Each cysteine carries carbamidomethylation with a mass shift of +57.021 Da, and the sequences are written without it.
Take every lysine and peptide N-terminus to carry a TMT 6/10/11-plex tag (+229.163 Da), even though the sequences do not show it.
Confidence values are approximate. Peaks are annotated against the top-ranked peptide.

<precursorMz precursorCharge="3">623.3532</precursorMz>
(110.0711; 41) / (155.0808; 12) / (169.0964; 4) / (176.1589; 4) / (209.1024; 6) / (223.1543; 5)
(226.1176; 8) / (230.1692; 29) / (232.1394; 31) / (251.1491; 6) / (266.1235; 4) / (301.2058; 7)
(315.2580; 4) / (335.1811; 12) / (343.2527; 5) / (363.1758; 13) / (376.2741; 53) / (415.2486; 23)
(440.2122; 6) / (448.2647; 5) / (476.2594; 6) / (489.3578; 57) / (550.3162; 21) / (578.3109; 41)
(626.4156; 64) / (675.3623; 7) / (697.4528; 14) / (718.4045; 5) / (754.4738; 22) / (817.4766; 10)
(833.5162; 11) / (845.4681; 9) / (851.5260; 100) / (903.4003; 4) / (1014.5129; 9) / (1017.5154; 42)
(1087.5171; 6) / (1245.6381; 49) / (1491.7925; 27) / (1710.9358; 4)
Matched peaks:
- 376.2741: y1
- 489.3578: y2
- 626.4156: y3
- 697.4528: y4
- 754.4738: y5
- 851.5260: y6
- 301.2058: b1
- 415.2486: b2
- 578.3109: b3
- 675.3623: b4
- 845.4681: b6
- 1017.5154: b8
- 550.3162: a3
- 817.4766: a6
- 155.0808: int(PG)
- 169.0964: int(PA)
- 209.1024: int(AH)
- 223.1543: int(HL-CO)
- 226.1176: int(PGA)
- 251.1491: int(HL)
- 266.1235: int(GAH)
- 363.1758: int(PGAH)
- 440.2122: int(PAVGD)
- 476.2594: int(PGAHL)
- 110.0711: H immonium
- 230.1692: tag ion
Matches:
1. ANYPAVGDPGAHLK, 99%
Modified residues: only the fixed ones | Molecular formula: C79[13C]8H136N20[15N]2O23 | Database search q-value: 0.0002 | From protein: H15 domain-containing protein (NEMVEDRAFT_v1g91732, A7RSF3) | Protein positions: 39-52 | Taxon: Nematostella vectensis | Measured neutral mass: 1867.038 Da | Order taken from the database: A5-V6, G7-D8

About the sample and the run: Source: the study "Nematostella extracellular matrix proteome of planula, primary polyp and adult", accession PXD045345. Species of origin: Nematostella vectensis. Experimental condition: material: decellularized mesoglea (extracellular matrix). Peptides were generated by digestion with trypsin. The spectra were recorded on Q Exactive.